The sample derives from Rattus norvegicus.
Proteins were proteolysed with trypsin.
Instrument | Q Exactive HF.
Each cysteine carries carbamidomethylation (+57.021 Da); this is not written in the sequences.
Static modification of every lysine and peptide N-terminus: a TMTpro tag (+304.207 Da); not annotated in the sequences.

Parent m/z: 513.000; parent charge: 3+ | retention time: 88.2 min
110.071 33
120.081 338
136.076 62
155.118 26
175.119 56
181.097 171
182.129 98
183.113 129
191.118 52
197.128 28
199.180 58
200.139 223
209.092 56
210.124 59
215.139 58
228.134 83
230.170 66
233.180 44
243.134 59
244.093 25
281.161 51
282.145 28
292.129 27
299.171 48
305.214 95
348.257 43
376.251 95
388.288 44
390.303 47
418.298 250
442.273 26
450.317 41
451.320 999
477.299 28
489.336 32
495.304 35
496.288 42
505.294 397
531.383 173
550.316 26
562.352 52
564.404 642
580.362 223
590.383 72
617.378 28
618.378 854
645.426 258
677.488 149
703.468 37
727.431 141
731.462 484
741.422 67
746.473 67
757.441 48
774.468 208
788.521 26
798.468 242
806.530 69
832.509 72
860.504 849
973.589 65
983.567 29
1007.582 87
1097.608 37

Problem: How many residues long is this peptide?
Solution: It has 8 residues.

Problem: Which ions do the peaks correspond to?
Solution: 215.139: int EL-CO; 243.134: int EL; 305.214: intact tag; 348.257: a1; 376.251: b1; 451.320: y1; 477.299: a2; 505.294: b2; 564.404: y2; 590.383: a3; 618.378: b3; 677.488: y3; 703.468: a4; 731.462: b4; 788.521: y4-H2O; 806.530: y4; 832.509: a5; 860.504: b5; 973.589: b6

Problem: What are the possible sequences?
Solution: {"AELLEIIK": "99%"}

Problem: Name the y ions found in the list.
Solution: y1, y2, y3 and y4.